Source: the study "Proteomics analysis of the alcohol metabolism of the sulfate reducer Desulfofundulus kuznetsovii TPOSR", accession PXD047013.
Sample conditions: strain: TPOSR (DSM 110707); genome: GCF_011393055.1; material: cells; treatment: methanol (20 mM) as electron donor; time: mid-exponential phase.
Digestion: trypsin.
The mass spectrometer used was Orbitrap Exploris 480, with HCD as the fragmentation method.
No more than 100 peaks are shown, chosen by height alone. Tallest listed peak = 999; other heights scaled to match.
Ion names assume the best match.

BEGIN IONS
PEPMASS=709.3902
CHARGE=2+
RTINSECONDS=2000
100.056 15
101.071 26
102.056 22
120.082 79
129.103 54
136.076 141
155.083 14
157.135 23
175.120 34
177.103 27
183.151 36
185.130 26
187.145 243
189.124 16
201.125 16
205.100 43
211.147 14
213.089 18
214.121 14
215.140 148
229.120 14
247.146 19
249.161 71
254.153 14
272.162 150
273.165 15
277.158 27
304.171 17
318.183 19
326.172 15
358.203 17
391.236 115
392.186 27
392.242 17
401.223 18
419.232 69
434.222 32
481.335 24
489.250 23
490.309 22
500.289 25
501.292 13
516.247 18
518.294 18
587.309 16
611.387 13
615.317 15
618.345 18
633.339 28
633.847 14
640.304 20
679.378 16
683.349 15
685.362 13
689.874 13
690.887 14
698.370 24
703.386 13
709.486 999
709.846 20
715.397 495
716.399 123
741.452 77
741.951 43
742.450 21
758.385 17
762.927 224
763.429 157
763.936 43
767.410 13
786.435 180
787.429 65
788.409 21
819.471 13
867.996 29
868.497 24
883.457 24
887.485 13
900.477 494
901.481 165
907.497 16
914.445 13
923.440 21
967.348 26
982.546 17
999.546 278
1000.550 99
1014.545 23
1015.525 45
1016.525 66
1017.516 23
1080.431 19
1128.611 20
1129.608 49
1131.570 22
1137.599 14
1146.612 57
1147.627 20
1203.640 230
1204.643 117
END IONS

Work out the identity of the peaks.
175.120 [y1] | 434.222 [y3] | 618.345 [y5] | 715.397 [y6] | 358.203 [y6²⁺] | 786.435 [y7] | 900.477 [y8] | 999.546 [y9] | 1146.612 [y10] | 1203.640 [y11] | 215.140 [b2] | 272.162 [b3] | 419.232 [b4] | 703.386 [b7] | 698.370 [y6-NH3] | 883.457 [y8-NH3] | 254.153 [b3-H2O] | 401.223 [b4-H2O] | 500.289 [b5-H2O] | 615.317 [b6-NH3] | 187.145 [a2] | 391.236 [a4] | 157.135 [int(AL-CO)] | 177.103 [int(GF-CO)] | 185.130 [int(AL)] | 205.100 [int(GF)] | 214.121 [int(VN)] | 247.146 [int(FV)] | 318.183 [int(LGF)] | 101.071 [Imm-Q] | 120.082 [Imm-F] | 273.165 [b3+i] | 392.242 [a4+i] | 501.292 [b5-H2O+i] | 716.399 [y6+i] | 901.481 [y8+i] | 1000.550 [y9+i] | 1204.643 [y11+i]

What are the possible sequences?
TLGFVNAPALMQR
Assignment confidence: very high

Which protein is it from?
Pyridoxal phosphate-dependent aminotransferase (GFC01_11830, A0A6N7IS50, Desulfofundulus thermobenzoicus), residues 278 to 290; number of other genes with the same peptide: 1.

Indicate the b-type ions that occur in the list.
b2, b3, b4 and b7.

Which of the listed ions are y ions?
y1, y3, y5, y6, y7, y8, y9, y10 and y11.

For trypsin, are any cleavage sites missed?
Zero.